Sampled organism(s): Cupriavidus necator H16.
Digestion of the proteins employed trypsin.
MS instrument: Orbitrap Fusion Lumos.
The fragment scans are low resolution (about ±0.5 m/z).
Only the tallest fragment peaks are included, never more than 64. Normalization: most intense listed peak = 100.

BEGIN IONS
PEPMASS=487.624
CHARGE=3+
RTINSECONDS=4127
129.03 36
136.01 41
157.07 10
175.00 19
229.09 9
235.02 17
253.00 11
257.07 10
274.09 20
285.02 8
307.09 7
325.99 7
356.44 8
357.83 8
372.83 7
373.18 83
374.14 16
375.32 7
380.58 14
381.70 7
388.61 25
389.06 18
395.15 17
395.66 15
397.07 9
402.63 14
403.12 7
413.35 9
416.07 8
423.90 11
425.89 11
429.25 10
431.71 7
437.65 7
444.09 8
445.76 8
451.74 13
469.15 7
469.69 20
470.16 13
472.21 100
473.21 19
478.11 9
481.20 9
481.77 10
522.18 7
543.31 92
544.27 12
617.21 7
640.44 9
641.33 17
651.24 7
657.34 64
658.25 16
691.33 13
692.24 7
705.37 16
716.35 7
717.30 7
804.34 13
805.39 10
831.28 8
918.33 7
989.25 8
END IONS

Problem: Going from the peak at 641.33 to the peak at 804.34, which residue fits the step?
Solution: A residue mass of 163.06, that of tyrosine (Y), matches the observed gap of 163.01.

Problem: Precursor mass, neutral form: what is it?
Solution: The m/z less the proton mass (1.00728), all multiplied by 3, is 1459.850 Da.

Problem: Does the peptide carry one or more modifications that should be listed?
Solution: No, there is none to report.

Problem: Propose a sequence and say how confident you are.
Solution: VKKGDIYNAVVVR
Certainty: 99%
Not ruled out: none close

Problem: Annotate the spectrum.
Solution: 175.00: y1, 274.09: y2, 373.18: y3, 472.21: y4, 543.31: y5, 657.34: y6, 617.21: y11²⁺, 413.35: b4, 641.33: b6, 804.34: b7, 402.63: b7²⁺, 918.33: b8, 157.07: y1-H2O, 257.07: y2-NH3, 395.15: b4-H2O, 481.77: precursor-H2O³⁺, 136.01: Imm-Y, 374.14: y3 M+1, 473.21: y4 M+1, 544.27: y5 M+1, 658.25: y6 M+1

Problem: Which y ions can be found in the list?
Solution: y1, y2, y3, y4, y5, y6 and y11.